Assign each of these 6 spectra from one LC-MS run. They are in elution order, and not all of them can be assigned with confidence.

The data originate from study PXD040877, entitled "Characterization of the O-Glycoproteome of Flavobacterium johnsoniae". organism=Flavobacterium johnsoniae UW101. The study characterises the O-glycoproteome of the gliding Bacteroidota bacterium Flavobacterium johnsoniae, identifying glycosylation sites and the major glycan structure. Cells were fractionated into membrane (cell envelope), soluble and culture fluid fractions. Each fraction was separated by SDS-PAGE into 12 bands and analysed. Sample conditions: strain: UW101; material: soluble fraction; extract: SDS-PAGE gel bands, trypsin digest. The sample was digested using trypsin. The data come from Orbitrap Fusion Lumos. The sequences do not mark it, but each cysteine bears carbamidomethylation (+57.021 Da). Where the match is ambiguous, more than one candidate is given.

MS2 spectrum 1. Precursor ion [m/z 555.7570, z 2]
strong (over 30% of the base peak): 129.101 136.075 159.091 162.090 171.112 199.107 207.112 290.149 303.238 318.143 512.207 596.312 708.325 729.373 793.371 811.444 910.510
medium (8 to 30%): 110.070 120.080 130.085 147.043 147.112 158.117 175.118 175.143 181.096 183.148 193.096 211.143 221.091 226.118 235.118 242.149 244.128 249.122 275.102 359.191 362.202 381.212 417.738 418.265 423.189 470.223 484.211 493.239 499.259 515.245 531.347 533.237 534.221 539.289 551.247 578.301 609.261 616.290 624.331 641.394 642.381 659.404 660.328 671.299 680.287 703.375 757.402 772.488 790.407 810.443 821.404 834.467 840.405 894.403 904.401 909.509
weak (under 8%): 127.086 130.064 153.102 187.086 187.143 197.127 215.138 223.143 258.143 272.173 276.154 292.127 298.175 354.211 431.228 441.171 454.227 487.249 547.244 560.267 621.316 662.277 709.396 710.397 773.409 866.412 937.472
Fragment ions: y1+ (147.112) | y2+ (276.154) | y3+ (423.189) | y4+ (551.247) | y5+ (680.287) | y6+ (793.371) | b2+ (318.143) | b3+ (431.228) | b4+ (560.267) | y1-H2O+ (129.101) | y1-NH3+ (130.085) | y2-H2O+ (258.143) | y3-CH4SO+ (359.191) | y4-CH4SO+ (487.249) | y4-H2O+ (533.237) | y4-NH3+ (534.221) | y5-CH4SO+ (616.290) | y5-H2O+ (662.277) | y6-CH4SO+ (729.373) | y7-NH3+ (904.401) | b5-NH3+ (671.299) | a1+ (162.090) | a2+ (290.149) | precursor-NH3++ (547.244) | Imm-Y (136.075)
Hits:
1. [Delta:H(2)C(2)]-YQLEQM[Oxidation]EK [probable, 90%]
Mods: an acetaldehyde adduct on the N-terminus and oxidation on M6 | Backbone bonds with an ion: 6 of 7 | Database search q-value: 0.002

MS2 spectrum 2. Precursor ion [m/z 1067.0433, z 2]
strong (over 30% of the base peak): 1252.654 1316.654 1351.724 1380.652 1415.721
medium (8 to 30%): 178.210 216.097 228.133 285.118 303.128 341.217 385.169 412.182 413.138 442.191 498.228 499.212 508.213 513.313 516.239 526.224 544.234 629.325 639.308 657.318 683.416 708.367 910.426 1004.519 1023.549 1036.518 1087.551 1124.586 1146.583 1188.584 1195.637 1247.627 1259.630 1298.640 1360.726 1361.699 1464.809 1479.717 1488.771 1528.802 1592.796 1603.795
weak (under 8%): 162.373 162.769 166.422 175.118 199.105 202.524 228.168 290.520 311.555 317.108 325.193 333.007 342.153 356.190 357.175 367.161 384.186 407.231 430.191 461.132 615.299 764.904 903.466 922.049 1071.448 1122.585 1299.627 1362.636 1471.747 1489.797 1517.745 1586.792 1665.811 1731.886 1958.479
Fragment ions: y1+ (175.118) | y5+ (513.313) | y7+ (683.416) | y11+ (1146.583) | y12+ (1247.627) | y14+ (1488.771) | y15+ (1603.795) | y16+ (1731.886) | b2+ (216.097) | b3+ (303.128) | y14-NH3+ (1471.747) | b3-H2O+ (285.118) | b4-H2O+ (384.186) | b4-NH3+ (385.169)
Hits:
1. TNSVKN[Deamidated]QLTGQYDAVPAVAR [probable, 90%]
Mods: deamidation on N6 | Backbone bonds with an ion: 10 of 19

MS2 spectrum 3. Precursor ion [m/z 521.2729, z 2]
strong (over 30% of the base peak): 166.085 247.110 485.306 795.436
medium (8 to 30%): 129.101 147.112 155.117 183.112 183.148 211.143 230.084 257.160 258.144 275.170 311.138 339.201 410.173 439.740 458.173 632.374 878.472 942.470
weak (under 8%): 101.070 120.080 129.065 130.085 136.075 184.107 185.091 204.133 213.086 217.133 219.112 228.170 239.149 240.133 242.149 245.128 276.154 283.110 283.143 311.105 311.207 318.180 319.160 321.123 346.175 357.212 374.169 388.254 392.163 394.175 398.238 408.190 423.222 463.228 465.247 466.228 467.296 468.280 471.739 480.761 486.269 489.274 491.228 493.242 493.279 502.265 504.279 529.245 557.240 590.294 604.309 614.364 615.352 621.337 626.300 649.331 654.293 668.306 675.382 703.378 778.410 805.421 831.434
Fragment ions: y1+ (147.112) | y2+ (275.170) | y3+ (388.254) | y4+ (485.306) | y5+ (632.374) | y6+ (795.436) | y7+ (942.470) | y7++ (471.739) | b2+ (247.110) | b3+ (410.173) | b4+ (557.240) | b5+ (654.293) | y1-H2O+ (129.101) | y1-NH3+ (130.085) | y2-H2O+ (257.160) | y2-NH3+ (258.144) | y4-H2O+ (467.296) | y4-NH3+ (468.280) | y5-NH3+ (615.352) | y6-NH3+ (778.410) | y7-CH4SO+ (878.472) | y7-CH4SO++ (439.740) | y7-NH3++ (463.228) | b2-CH4SO+ (183.112) | b3-CH4SO+ (346.175) | b3-H2O+ (392.163) | b4-CH4SO+ (493.242) | b5-CH4SO+ (590.294) | b6-CH4SO+ (703.378) | b7-CH4SO+ (831.434) | a2+ (219.112) | a4+ (529.245) | a5+ (626.300) | precursor-CH4SO++ (489.274) | internal-PI-CO (183.148) | internal-PI (211.143) | internal-FP-CO (217.133) | internal-IQ (242.149) | internal-FP (245.128) | internal-M[Oxidation]Y-CO (283.110) | internal-YF-CO (283.143) | internal-M[Oxidation]Y (311.105) | internal-YF (311.138) | internal-PIQ (339.201) | internal-YFP (408.190) | internal-M[Oxidation]YF (458.173) | internal-FPIQ (486.269) | Imm-Q (101.070) | Imm-F (120.080) | Imm-Y (136.075)
Hits:
1. VM[Oxidation]YFPIQK [confident, 99%]
Mods: oxidation on M2 | Backbone bonds with an ion: 7 of 7 | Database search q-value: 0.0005 | Termini: one end was not made by the enzyme

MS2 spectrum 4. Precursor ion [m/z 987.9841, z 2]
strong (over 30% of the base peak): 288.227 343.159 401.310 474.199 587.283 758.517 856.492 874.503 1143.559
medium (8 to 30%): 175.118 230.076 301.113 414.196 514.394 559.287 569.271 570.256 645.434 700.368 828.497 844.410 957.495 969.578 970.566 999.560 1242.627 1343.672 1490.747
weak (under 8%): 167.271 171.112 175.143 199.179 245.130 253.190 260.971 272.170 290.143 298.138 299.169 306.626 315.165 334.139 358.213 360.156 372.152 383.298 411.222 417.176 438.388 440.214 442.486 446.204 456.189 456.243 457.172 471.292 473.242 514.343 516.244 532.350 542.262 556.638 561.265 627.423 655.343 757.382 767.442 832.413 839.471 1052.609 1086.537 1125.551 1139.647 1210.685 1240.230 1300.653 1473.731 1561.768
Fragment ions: y1+ (175.118) | y2+ (290.143) | y6+ (757.382) | y7+ (844.410) | y8+ (957.495) | y9+ (1086.537) | y10+ (1143.559) | y11+ (1242.627) | y12+ (1343.672) | y13+ (1490.747) | y14+ (1561.768) | b2+ (171.112) | b3+ (299.169) | b4+ (414.196) | b8+ (832.413) | y10-H2O+ (1125.551)
Hits:
1. LGQDAFTVGEISPE[Methyl]NIDR [probable, 85%]
Mods: methylation on E14 | Backbone bonds with an ion: 13 of 17 | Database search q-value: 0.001

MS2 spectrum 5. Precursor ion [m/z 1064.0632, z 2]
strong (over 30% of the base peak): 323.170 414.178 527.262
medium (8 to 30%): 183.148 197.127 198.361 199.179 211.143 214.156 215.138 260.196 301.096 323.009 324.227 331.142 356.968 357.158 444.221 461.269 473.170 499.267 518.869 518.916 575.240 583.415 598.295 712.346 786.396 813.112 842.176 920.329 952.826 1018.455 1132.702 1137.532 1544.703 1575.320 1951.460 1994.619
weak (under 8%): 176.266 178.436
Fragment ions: y2+ (260.196) | y5+ (583.415) | b2+ (197.127) | b3+ (357.158) | b4+ (414.178) | b5+ (527.262) | b6+ (598.295) | b8+ (712.346) | b14+ (1544.703) | a5+ (499.267) | internal-PI-CO (183.148) | internal-PI (211.143) | internal-PII (324.227) | internal-CGL (331.142) | internal-KWE (444.221)
Hits:
1. [Delta:H(2)C(2)]-IGCGLAGGKWEM[Oxidation]IEPIILK [unlikely, 35%]

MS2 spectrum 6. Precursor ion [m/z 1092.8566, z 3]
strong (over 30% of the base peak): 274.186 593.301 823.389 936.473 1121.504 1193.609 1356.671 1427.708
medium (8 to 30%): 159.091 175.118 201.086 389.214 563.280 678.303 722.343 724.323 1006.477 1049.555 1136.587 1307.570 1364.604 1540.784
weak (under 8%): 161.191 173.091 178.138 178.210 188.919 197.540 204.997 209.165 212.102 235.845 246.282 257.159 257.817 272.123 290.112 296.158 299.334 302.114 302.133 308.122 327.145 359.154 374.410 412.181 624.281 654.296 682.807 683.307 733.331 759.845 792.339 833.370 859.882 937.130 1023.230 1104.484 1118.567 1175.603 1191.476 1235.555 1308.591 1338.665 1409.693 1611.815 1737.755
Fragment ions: y1+ (175.118) | y2+ (274.186) | y3+ (389.214) | y5+ (593.301) | y6+ (722.343) | y7+ (823.389) | y8+ (936.473) | y9+ (1049.555) | y10+ (1136.587) | y11+ (1193.609) | y12+ (1356.671) | y13+ (1427.708) | y14+ (1540.784) | y15+ (1611.815) | b5+ (563.280) | b6+ (678.303) | b9+ (1006.477) | b10+ (1121.504) | b11++ (654.296) | b12+ (1364.604) | b12++ (682.807) | b13++ (733.331) | b15++ (833.370) | y2-NH3+ (257.159) | y10-H2O+ (1118.567) | y11-H2O+ (1175.603) | y12-H2O+ (1338.665) | y13-H2O+ (1409.693) | b10-NH3+ (1104.484) | b13-H2O++ (724.323) | b14-H2O++ (759.845) | b16-H2O++ (859.882) | internal-TA (173.091) | internal-AE (201.086) | internal-AEA (272.123) | internal-YGS-H2O (290.112) | internal-DW (302.114) | internal-TAE (302.133) | internal-YGS (308.122) | internal-GTAE (359.154) | Imm-W (159.091) | b12++ isotope (683.307)
Hits:
1. KVGYDN[Deamidated]NTLDWGTAEALAYGSLLTEGFDVR [probable, 85%]
2. KVGYDNN[Deamidated]TLDWGTAEALAYGSLLTEGFDVR [unlikely, 10%]
Mods: deamidation on N6 | Backbone bonds with an ion: 21 of 29 | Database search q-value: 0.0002